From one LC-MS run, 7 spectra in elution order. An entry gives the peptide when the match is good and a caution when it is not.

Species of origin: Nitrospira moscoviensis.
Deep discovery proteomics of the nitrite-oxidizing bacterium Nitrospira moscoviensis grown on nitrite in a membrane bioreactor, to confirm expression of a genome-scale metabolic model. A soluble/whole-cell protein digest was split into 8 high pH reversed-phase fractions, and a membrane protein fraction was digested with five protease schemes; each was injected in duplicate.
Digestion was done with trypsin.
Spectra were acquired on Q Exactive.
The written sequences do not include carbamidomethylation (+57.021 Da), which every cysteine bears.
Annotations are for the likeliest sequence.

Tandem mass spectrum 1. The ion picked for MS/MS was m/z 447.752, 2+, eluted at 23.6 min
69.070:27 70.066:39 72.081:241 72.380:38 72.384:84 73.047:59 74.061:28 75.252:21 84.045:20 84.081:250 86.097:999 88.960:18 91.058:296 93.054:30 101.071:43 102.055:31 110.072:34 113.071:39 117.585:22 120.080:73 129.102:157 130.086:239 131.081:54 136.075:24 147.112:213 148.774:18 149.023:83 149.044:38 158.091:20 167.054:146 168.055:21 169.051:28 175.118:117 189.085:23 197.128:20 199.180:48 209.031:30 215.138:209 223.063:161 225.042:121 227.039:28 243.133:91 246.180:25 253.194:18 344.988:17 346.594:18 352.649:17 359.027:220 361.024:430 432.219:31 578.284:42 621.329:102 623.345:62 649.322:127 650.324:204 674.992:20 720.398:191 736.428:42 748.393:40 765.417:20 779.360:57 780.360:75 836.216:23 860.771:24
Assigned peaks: 147.112 is y1 +K, 246.180 is y2 +V, 189.085 is b2 +TS, 649.322 is b6, 748.393 is b7 +V, 129.102 is y1-H2O, 130.086 is y1-NH3, 215.138 is y4-NH3^2+, 74.061 is a1, 621.329 is a6, 720.398 is a7, 72.081 is imm. V, 84.081 is imm. K-NH3, 86.097 is imm. L/I
Putative peptide: TSLM[Oxidation]LSVK (prob. 65%); another sequence or form (prob. 35%)

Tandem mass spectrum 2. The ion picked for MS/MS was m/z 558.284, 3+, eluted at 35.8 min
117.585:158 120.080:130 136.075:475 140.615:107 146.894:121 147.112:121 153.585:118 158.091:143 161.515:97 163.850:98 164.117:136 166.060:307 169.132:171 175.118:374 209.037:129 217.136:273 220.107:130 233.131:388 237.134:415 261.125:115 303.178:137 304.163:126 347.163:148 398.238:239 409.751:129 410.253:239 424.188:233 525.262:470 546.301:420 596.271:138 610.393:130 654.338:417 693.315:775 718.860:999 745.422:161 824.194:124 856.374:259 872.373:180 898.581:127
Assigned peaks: 175.118 is y1 +R, 303.178 is y3 +AG, 409.751 is y7^2+, 546.301 is y10^2+ +SAD, 654.338 is y12^2+ +TD, 718.860 is y13^2+ +E, 525.262 is y14^3+ +H, 237.134 is b2 +VH, 158.091 is y1-NH3, 120.080 is imm. F
Putative peptide: VHETDSADRFLVAGR (prob. 90%)

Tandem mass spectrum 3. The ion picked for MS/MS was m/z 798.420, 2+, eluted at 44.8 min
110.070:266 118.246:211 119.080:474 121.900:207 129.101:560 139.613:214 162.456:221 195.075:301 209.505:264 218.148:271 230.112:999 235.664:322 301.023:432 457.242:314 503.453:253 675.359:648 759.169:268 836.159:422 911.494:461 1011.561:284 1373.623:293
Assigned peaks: 218.148 is y2 +AK, 675.359 is y6, 911.494 is y8 +HV, 230.112 is b2 +TQ, 129.101 is y1-H2O, 457.242 is y4-H2O, 110.070 is imm. H
Putative peptide: TQADGLVHVSLQEAK (prob. 90%)

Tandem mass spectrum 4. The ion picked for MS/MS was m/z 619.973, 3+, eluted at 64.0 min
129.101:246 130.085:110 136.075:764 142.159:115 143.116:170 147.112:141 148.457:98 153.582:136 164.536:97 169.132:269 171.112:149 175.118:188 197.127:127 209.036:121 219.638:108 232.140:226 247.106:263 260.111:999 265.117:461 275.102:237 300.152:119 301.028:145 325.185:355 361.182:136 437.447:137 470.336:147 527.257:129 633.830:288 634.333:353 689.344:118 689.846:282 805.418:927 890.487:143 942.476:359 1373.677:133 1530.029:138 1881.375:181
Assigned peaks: 175.118 is y1 +R, 232.140 is y2 +G, 361.182 is y3 +E, 805.418 is y7, 942.476 is y8 +H, 633.830 is y11^2+ +PVQ, 527.257 is b9^2+, 689.344 is y12-H2O^2+, 689.846 is y12-NH3^2+, 275.102 is b2-H2O, 265.117 is a2, 143.116 is GL-CO internal, 169.132 is PV-CO internal, 171.112 is GL internal, 197.127 is PV internal, 300.152 is GLE internal, 325.185 is PVQ internal, 136.075 is imm. Y, 634.333 is y11^2+ iso1
Putative peptide: EYGLEPVQHPSFLEGR (prob. 90%)

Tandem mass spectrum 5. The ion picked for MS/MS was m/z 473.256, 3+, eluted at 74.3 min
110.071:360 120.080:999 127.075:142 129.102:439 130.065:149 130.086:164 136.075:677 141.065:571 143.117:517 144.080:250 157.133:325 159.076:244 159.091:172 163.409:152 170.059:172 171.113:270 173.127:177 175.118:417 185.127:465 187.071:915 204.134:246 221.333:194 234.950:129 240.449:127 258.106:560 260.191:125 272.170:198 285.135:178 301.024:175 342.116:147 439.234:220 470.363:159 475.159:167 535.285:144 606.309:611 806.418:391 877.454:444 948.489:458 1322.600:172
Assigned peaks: 175.118 is y1 +R, 606.309 is y4 +FHF, 806.418 is y6 +SI, 877.454 is y7 +A, 439.234 is y7^2+, 948.489 is y8 +A, 187.071 is b2 +AD, 258.106 is b3 +A, 159.076 is a2, 143.117 is AV-CO internal, 157.133 is LA-CO internal, 171.113 is AV internal, 185.127 is LA internal, 110.071 is imm. H, 120.080 is imm. F
Putative peptide: ADAVLAASIFHFR (prob. 99%)

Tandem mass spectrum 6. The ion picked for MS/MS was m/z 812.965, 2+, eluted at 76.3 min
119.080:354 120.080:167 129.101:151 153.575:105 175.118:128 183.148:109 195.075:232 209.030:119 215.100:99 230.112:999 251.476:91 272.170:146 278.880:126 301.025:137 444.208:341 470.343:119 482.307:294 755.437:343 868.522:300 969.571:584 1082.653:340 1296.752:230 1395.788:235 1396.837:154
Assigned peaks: 175.118 is y1 +R, 272.170 is y2 +P, 482.307 is y4 +PI, 755.437 is y7 +TAT, 868.522 is y8 +L, 969.571 is y9 +T, 1082.653 is y10 +L, 1296.752 is y12 +DV, 230.112 is b2 +TQ, 444.208 is b4 +VD, 215.100 is VD internal
Putative peptide: TQVDVLTLTATPIPR (prob. 99%)

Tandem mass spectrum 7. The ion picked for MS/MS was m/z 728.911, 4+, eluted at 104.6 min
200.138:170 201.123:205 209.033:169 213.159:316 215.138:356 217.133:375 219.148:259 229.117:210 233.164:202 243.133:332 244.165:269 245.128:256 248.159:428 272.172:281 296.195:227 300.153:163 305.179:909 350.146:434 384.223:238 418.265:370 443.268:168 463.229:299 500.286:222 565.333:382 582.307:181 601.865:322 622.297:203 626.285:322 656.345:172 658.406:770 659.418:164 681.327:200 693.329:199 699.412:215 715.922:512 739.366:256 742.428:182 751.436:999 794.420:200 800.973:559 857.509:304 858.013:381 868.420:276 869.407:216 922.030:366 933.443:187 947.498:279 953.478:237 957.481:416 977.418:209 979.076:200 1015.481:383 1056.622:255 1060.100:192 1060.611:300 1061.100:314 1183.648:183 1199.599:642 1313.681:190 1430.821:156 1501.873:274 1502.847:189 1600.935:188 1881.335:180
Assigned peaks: 248.159 is y2 +TK, 305.179 is y3 +G, 418.265 is y4 +I, 565.333 is y5 +F, 601.865 is y11^2+, 658.406 is y12^2+ +I, 1430.821 is y13 +D, 715.922 is y13^2+, 1501.873 is y14 +A, 751.436 is y14^2+, 1600.935 is y15 +V, 800.973 is y15^2+, 857.509 is y16^2+ +L, 922.030 is y17^2+ +E, 1060.100 is y19^2+ +YL, 681.327 is b6, 794.420 is b7 +L, 957.481 is b8 +Y, 1199.599 is b10 +LE, 201.123 is y4-NH3^2+, 742.428 is y14-H2O^2+, 213.159 is LV internal, 215.138 is LE-CO internal, 217.133 is FP-CO internal, 229.117 is DI internal, 243.133 is LE internal, 245.128 is FP internal, 296.195 is PVV internal, 300.153 is ADI internal, 350.146 is PDH internal, 463.229 is PDHL internal, 858.013 is y16^2+ iso1
Putative peptide: LAFPDHLYLELVADIVSRPVVFIGTK (prob. 99%)